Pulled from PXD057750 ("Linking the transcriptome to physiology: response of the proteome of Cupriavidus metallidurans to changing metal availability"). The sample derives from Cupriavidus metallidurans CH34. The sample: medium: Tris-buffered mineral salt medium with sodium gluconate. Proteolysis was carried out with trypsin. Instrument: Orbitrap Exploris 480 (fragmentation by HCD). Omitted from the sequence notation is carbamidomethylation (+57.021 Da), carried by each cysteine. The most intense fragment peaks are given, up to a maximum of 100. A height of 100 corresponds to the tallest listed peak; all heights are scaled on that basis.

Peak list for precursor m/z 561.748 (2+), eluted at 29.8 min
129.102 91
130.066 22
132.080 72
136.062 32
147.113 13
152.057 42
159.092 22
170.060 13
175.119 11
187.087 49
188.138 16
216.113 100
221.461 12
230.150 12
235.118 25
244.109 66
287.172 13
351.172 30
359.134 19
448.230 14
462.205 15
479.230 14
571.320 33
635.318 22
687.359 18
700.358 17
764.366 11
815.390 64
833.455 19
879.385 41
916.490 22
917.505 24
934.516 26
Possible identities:
  GWDEGVQGM(+15.99)K: high, 99%
Molecular formula: C47H71N13O17S | Intensity explained: 57% | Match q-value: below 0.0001 | Organism: Cupriavidus metallidurans | Residues whose order the peaks leave open: G1-W2, G5-V6, G8-M9
Ion assignments: {"216.113": "a2", "129.102": "y1-H2O", "244.109": "b2", "815.390": "y8-CH4SO", "879.385": "y8", "571.320": "y6-CH4SO", "351.172": "y3", "635.318": "y6", "159.092": "Imm-W", "359.134": "b3", "462.205": "y4-NH3", "479.230": "y4", "147.113": "y1", "287.172": "y3-CH4SO", "230.150": "y2-CH4SO", "764.366": "y7"}